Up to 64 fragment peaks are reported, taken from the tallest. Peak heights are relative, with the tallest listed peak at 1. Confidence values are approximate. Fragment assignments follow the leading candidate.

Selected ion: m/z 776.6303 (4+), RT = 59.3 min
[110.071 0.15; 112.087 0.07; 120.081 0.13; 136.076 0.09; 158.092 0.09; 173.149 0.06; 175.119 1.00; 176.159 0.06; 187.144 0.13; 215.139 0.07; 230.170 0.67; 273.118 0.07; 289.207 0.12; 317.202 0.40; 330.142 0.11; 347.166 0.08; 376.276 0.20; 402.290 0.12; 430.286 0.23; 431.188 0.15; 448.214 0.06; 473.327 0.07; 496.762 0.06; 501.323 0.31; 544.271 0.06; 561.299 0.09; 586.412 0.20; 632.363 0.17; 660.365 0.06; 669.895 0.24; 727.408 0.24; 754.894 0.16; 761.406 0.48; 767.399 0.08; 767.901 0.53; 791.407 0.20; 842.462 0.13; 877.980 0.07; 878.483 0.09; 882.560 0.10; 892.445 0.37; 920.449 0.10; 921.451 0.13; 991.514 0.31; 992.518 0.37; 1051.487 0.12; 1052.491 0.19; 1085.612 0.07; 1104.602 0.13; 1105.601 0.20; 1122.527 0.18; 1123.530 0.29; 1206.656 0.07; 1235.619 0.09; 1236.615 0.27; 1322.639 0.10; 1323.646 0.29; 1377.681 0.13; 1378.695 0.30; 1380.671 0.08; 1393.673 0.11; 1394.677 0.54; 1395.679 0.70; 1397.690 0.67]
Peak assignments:
- y1 +K(tmt), 376.28
- y3 +PL, 586.41
- y6 +PAQ, 882.56
- y9^2 +NWR, 669.90
- y10^2 +D, 727.41
- y12^2 +MV, 842.46
- y13^2 +A, 877.98
- b2 +TL, 215.14
- a2, 187.14
- imm(R-NH3), 112.09
- imm(F), 120.08
- whole tag, 230.17
- y13^2 isotope, 878.48
Candidate: TLNFNEEGDAEEAMVDNWRPAQPLK(tmt)
Chance of being right: 0.90
Alternative assignments: -
PTMs: a TMT 6/10/11-plex tag on K25
Elemental formula: C132[13C]4H208N35[15N]O45S
Monoisotopic mass: 3102.4920 Da
Matched intensity: 18%
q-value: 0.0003
Neutral mass: 3102.492 Da
Order not fixed by the main ion series: T1-L2, N3-E12, M14-V15, N17-R19, P20-Q22, P23-L24

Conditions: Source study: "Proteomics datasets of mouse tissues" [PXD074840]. Taxonomy: Mus musculus. Conditions of this sample: strain: C57BL/6N; sex: male and female mixed in TMT set. Protease: trypsin. These are HCD spectra acquired on Orbitrap Exploris 240.